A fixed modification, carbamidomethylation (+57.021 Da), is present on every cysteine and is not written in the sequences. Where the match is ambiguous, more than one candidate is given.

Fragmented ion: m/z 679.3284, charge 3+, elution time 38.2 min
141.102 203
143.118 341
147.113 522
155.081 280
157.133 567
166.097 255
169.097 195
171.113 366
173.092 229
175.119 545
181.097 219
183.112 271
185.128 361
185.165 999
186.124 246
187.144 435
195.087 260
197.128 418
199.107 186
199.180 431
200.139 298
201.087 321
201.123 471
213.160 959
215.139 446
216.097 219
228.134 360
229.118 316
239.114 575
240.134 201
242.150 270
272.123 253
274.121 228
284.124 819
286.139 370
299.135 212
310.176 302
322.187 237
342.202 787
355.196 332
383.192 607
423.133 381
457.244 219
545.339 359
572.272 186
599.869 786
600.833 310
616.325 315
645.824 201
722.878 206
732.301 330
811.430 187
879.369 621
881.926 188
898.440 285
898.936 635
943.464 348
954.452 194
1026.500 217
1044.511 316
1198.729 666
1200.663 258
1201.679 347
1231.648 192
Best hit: LCVRPTSETLFCDFYK
Probability: 0.99
Could also be: n/a
PTMs: only the fixed ones
Molecular formula: C91H138N22O27S2
Monoisotopic mass: 2034.9543 Da
Intensity explained: 16%
Backbone bonds with an ion: 9 of 15
Protein: Proline--tRNA ligase (proS, C7G8E6)
Residues: 110-125
Precursor neutral mass: 2034.963 Da
Order not shown by the fragments: L1-C2, V3-E8
Explained peaks: {"y6": 879.369, "y1": 147.113, "b8": 943.464, "b6-H2O^2": 355.196, "y5": 732.301, "b9": 1044.511, "y2": 310.176, "b2": 274.121, "y3": 457.244, "b9-H2O": 1026.500, "y14^2": 881.926, "y4": 572.272}

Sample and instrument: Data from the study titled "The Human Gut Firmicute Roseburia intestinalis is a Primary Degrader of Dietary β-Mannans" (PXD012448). The analysed material came from Roseburia intestinalis L1-82. The digest was prepared with trypsin. Fragment spectra were generated by HCD and measured on Q Exactive.